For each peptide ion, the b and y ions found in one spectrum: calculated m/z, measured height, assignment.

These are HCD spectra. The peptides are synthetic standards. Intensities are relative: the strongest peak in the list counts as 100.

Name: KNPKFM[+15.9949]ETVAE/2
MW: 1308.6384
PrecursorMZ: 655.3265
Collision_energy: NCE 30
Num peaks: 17
148.060 44 y(1)
219.098 100 y(2)
243.145 44 b(2)
318.166 9 y(3)
340.198 9 b(3)
446.223 5 b(7)++
468.293 9 b(4)
496.747 39 b(8)++
546.281 68 b(9)++
581.800 56 b(10)++
615.361 8 b(5)
762.397 10 b(6)
891.439 12 b(7)
992.487 16 b(8)
1067.508 48 y(9)
1091.555 34 b(9)
1181.551 10 y(10)

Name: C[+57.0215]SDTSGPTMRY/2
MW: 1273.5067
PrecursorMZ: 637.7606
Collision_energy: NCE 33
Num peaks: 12
182.081 31 y(1)
248.070 26 b(2)
338.182 15 y(2)
363.097 32 b(3)
464.145 6 b(4)
469.223 9 y(3)
667.323 41 y(5)
724.345 81 y(6)
811.377 100 y(7)
912.424 65 y(8)
1027.451 56 y(9)
1114.483 32 y(10)

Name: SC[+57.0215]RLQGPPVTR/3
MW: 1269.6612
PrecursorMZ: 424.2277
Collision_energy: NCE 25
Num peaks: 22
175.119 3 y(1)
202.589 1 b(3)++
236.648 3 y(4)++
248.070 2 b(2)
276.167 3 y(2)
285.174 30 y(5)++
313.685 3 y(6)++
323.160 7 b(5)++
351.671 7 b(6)++
375.235 6 y(3)
400.198 6 b(7)++
404.171 5 b(3)
448.724 1 b(8)++
472.288 100 y(4)
512.307 14 y(9)++
517.255 7 b(4)
569.341 16 y(5)
592.322 11 y(10)++
626.362 27 y(6)
645.314 9 b(5)
702.335 38 b(6)
754.421 2 y(7)

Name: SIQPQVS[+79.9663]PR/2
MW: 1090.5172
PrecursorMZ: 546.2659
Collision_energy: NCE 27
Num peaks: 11
201.123 25 b(2)
272.172 15 y(2)
329.182 23 b(3)
333.652 2 y(5)++
382.179 14 y(6)++
439.170 11 y(3)
446.208 7 y(7)++
538.238 4 y(4)
653.362 1 b(6)
763.350 100 y(6)
891.408 4 y(7)

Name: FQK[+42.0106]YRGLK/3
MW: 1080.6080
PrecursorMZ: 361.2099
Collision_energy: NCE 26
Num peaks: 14
147.113 21 y(1)
237.163 2 y(4)++
260.197 2 y(2)
276.134 7 b(2)
317.218 4 y(3)
318.695 13 y(5)++
403.748 100 y(6)++
411.716 2 b(6)++
446.240 3 b(3)
467.777 37 y(7)++
473.319 5 y(4)
636.383 13 y(5)
806.488 3 y(6)
822.426 1 b(6)

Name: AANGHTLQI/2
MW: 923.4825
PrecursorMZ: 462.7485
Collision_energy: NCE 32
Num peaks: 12
132.102 90 y(1)
143.081 100 b(2)
260.160 12 y(2)
333.172 5 b(7)++
451.205 24 b(5)
552.253 50 b(6)
611.351 13 y(5)
665.337 64 b(7)
668.373 9 y(6)
782.416 16 y(7)
793.395 40 b(8)
853.453 6 y(8)

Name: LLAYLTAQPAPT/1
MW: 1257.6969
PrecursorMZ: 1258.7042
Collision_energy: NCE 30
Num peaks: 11
217.118 100 y(2)
227.175 23 b(2)
288.155 20 y(3)
298.213 54 b(3)
385.208 49 y(4)
461.276 72 b(4)
513.267 14 y(5)
574.360 20 b(5)
675.408 21 b(6)
746.445 17 b(7)
874.503 16 b(8)

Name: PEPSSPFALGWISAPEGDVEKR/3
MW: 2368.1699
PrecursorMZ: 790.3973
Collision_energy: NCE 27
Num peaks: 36
175.119 4 y(1)
227.103 51 b(2)
303.214 7 y(2)
411.187 2 b(4)
432.257 1 y(3)
465.238 32 y(8)++
498.219 6 b(5)
500.757 8 y(9)++
531.325 6 y(4)
544.273 8 y(10)++
600.815 5 y(11)++
693.854 3 y(12)++
703.373 8 y(6)
722.365 7 y(13)++
742.341 3 b(7)
778.907 4 y(14)++
813.378 9 b(8)
832.416 4 y(7)
887.960 1 y(16)++
926.462 9 b(9)
929.469 74 y(8)
936.486 25 y(17)++
980.002 10 y(18)++
983.483 22 b(10)
1000.506 15 y(9)
1023.518 7 y(19)++
1072.045 100 y(20)++
1087.538 50 y(10)
1136.566 2 y(21)++
1169.563 13 b(11)
1200.622 14 y(11)
1282.647 2 b(12)
1440.716 2 b(14)
1443.723 9 y(13)
1556.807 3 y(14)
1627.844 1 y(15)

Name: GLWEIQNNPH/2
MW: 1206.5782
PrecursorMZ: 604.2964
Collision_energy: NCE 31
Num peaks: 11
156.077 28 y(1)
171.113 13 b(2)
253.130 87 y(2)
357.192 35 b(3)
367.172 18 y(3)
481.215 36 y(4)
486.235 31 b(4)
609.274 48 y(5)
722.358 100 y(6)
851.401 83 y(7)
1037.480 21 y(8)

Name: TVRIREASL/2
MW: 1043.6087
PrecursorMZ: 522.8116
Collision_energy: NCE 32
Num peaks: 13
132.102 60 y(1)
201.123 45 b(2)
219.134 100 y(2)
313.708 35 b(5)++
357.224 28 b(3)
378.230 67 b(6)++
413.748 23 b(7)++
422.754 38 y(7)++
457.264 68 b(8)++
472.288 25 y(8)++
575.315 35 y(5)
688.399 83 y(6)
844.500 10 y(7)

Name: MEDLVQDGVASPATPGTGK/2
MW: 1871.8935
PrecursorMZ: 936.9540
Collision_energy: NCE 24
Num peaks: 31
204.134 6 y(2)
261.090 5 b(2)
305.182 2 y(3)
362.203 3 y(4)
376.117 22 b(3)
459.256 100 y(5)
489.201 29 b(4)
560.304 6 y(6)
588.270 28 b(5)
631.341 1 y(7)
643.323 3 y(14)++
692.857 2 y(15)++
716.328 10 b(6)
728.394 58 y(8)
749.399 2 y(16)++
815.426 44 y(9)
831.355 11 b(7)
886.463 66 y(10)
888.377 7 b(8)
985.531 9 y(11)
987.445 19 b(9)
1042.553 30 y(12)
1058.482 15 b(10)
1145.514 16 b(11)
1157.580 34 y(13)
1285.638 51 y(14)
1313.604 4 b(13)
1384.707 15 y(15)
1414.652 15 b(14)
1497.791 1 y(16)
1612.818 2 y(17)

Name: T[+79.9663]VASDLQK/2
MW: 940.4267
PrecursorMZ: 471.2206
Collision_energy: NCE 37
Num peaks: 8
147.113 9 y(1)
275.171 20 y(2)
281.090 1 b(2)
388.255 19 y(3)
503.282 10 y(4)
590.314 41 y(5)
661.352 100 y(6)
760.420 26 y(7)

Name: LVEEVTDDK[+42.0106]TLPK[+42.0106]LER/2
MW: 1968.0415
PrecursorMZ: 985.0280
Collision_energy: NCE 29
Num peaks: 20
175.119 9 y(1)
213.160 16 b(2)
304.162 7 y(2)
342.202 10 b(3)
417.246 8 y(3)
471.245 24 b(4)
570.313 8 b(5)
587.351 2 y(4)
671.361 2 b(6)
684.404 100 y(5)
797.488 20 y(6)
898.536 29 y(7)
901.415 2 b(8)
1068.641 16 y(8)
1183.668 16 y(9)
1298.695 24 y(10)
1399.743 52 y(11)
1498.811 11 y(12)
1627.854 2 y(13)
1756.896 3 y(14)